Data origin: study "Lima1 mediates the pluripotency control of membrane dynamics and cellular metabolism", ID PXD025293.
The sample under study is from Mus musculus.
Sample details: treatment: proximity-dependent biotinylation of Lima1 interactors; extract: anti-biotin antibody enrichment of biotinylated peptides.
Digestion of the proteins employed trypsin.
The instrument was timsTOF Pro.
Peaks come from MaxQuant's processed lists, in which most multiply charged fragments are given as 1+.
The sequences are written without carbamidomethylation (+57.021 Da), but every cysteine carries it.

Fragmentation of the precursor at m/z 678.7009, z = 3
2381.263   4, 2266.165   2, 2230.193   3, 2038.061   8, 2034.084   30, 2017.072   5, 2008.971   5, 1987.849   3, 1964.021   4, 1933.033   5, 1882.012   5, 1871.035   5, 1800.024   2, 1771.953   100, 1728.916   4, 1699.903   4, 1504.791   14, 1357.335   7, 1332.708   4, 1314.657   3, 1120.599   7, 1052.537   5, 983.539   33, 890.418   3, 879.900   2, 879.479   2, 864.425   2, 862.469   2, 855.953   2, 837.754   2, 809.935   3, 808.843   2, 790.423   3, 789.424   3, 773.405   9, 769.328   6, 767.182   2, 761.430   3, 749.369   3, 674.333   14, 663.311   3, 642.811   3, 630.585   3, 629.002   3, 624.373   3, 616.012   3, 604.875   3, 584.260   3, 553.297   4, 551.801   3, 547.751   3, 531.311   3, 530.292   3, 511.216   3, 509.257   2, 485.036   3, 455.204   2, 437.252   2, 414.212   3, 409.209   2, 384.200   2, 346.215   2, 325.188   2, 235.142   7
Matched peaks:
y5+ 674.333
y6+ +V 773.405
y8+ +PL 983.539
y9+ +H 1120.599
y13+ 1504.791
y16+ +AT(-18.01)L 1771.953
y17+ +V 1871.035
b5+ 530.292
y4-H2O+ 509.257
y9-H2O++ 551.801
a2+ 235.142
precursor+ 2034.084
internal AT(-18.01)LG 325.188
internal VFH 384.200
Peptide matches:
* YVAT(-18.01)LGVEVHPLVFHTNR (very low)